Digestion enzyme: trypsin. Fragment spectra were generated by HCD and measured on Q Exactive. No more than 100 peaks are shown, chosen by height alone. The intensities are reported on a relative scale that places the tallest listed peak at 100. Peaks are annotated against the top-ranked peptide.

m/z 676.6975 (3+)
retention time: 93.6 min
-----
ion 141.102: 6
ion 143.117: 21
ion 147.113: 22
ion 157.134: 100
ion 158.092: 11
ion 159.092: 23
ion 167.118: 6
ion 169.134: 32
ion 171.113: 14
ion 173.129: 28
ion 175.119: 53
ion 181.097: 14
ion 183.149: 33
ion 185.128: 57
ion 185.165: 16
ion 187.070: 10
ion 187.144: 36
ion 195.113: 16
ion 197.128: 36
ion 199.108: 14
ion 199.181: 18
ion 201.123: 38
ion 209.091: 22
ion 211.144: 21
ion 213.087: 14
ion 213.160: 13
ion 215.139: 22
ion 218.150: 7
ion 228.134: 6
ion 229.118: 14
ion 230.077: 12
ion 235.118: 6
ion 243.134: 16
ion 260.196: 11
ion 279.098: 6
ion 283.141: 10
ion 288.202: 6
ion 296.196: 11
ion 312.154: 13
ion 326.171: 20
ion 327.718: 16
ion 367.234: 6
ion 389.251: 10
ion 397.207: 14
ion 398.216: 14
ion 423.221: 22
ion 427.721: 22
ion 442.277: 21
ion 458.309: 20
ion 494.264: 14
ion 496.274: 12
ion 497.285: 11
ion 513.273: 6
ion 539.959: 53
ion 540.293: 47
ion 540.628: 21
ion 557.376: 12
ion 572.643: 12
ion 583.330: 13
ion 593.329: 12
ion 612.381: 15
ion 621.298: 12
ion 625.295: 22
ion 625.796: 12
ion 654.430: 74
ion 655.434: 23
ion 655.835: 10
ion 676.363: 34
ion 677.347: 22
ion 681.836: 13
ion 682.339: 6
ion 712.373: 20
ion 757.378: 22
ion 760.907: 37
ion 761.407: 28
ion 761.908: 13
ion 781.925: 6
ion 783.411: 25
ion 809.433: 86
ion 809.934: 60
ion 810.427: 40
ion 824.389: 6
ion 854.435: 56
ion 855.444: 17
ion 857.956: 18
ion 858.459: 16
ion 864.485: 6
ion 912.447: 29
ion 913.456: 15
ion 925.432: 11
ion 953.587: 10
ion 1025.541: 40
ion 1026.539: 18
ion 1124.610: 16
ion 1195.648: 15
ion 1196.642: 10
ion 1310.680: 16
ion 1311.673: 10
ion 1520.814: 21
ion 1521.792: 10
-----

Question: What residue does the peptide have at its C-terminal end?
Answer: Arginine (R)

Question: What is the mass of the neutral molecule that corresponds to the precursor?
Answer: It is 2027.071 Da, since (m/z − 1.00728) × 3 gives that value.

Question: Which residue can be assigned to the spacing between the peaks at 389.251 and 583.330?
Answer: The spacing comes out at 194.079. That corresponds to histidine (H) with carbamidomethylation, residue mass 194.080.

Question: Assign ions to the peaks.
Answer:
175.119  y1
288.202  y2
389.251  y3
583.330  y4
712.373  y5
783.411  y6
912.447  y7
1025.541  y8
513.273  y8(2+)
1124.610  y9
1195.648  y10
1310.680  y11
655.835  y11(2+)
1520.814  y13
760.907  y13(2+)
809.433  y14(2+)
857.956  y15(2+)
185.128  b2
158.092  y1-17
167.118  b2-18
157.134  a2
326.171  PLD internal
397.207  PLDA internal
423.221  PPLD internal
494.264  PPLDA internal
496.274  PLDAV internal
593.329  PPLDAV internal
761.407  y13(2+) iso1
761.908  y13(2+) iso2
809.934  y14(2+) iso1
858.459  y15(2+) iso1
913.456  y7 iso1
1026.539  y8 iso1
1196.642  y10 iso1
1311.673  y11 iso1

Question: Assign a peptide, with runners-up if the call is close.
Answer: AIEPPPLDAVIEAEH(+57.02)TLR
ID confidence: fairly confident, 90%

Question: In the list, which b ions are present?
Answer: b2.